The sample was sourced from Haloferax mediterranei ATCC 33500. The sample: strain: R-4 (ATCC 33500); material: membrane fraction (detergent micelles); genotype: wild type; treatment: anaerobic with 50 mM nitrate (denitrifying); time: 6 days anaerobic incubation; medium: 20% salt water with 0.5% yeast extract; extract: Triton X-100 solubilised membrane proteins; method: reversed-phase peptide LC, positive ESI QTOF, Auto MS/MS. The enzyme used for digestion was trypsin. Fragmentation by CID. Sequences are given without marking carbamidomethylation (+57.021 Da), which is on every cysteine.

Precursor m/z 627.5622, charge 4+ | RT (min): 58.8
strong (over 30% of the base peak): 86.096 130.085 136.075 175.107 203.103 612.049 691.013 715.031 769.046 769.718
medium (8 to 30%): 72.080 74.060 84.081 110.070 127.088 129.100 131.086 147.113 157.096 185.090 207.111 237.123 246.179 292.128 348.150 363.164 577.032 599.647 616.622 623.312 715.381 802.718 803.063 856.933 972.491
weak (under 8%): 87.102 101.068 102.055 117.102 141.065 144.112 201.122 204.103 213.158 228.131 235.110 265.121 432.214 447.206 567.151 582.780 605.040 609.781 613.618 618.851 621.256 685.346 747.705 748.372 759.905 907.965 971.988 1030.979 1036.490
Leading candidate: TTYAGAETGHQLLHTM[Oxidation]YEQLVK
How sure: 0.90
Intensity explained: 61%
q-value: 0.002
Taxon: Haloferax mediterranei
Observed mass: 2506.220 Da
Order not fixed by the main ion series: Y3-A4, G5-A6, E7-T8, G9-H10, Q11-L13, H14-L20
Interpreted peaks: 769.046 y20+++, 130.085 y1-NH3, 175.107 a2, 136.075 imm. Y, 203.103 b2, 691.013 y18+++, 86.096 imm. L/I, 207.111 YA-CO internal, 74.060 y1++, 623.312 precursor-NH3++++, 348.150 b3-H2O, 84.081 imm. K-NH3, 72.080 imm. V, 147.113 y1, 110.070 imm. H, 185.090 b2-H2O, 246.179 y2, 856.933 y14++, 577.032 y20++++, 802.718 y21+++, 292.128 YAG internal, 363.164 YAGA internal, 213.158 LV internal, 102.055 imm. E, 759.905 y12++, 971.988 y16++, 582.780 y9++, 235.110 YA internal